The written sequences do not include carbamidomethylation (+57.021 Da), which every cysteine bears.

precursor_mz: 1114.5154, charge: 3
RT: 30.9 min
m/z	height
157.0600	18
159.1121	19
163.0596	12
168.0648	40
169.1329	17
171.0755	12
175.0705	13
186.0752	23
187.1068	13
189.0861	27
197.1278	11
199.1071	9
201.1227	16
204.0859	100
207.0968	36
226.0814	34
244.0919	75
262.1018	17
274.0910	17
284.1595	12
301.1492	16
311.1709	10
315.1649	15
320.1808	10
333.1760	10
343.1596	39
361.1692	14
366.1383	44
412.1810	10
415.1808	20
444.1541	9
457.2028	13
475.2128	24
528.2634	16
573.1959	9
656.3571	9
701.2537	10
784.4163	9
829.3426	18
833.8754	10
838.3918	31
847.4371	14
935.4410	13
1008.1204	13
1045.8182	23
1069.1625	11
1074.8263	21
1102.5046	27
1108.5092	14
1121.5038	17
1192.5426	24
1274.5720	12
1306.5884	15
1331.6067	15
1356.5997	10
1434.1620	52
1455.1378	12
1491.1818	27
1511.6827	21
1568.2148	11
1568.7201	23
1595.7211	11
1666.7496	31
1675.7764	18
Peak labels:
207.0968 y2
320.1808 y3
847.4371 y8
1675.7764 y15
838.3918 y15(2+)
1434.1620 y26(2+)
1491.1818 y27(2+)
175.0705 b2
262.1018 b3
361.1692 b4
475.2128 b5
784.4163 b8
1595.7211 b15
1666.7496 b16
833.8754 b16(2+)
1455.1378 b27(2+)
1511.6827 b28(2+)
1568.2148 b29(2+)
189.0861 y2-H2O
157.0600 b2-H2O
244.0919 b3-H2O
343.1596 b4-H2O
457.2028 b5-H2O
333.1760 a4
1108.5092 prec-H2O(3+)
159.1121 int(SV-CO)
169.1329 int(PV-CO)
187.1068 int(SV)
197.1278 int(PV)
199.1071 int(PT)
201.1227 int(LS)
301.1492 int(SVN)
311.1709 int(VNP)
415.1808 int(PTSE)
444.1541 int(PGCE)
528.2634 int(PTSEI)
573.1959 int(PGCEE)
701.2537 int(PGCEEQ)
1568.7201 b29(2+) isotope
First choice: SSSVNPVLEETHEGEAPGCEEQKPTSEILST
P(correct): 0.90
Mods: only the fixed ones; Calculated mass: 3340.5253 Da; Precursor error: -0.3 ppm; Share of listed intensity explained: 58%; Measured neutral mass: 3340.524 Da; Termini: one end was not made by the enzyme

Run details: Proteolysis: trypsin. Fragment ions were generated by HCD.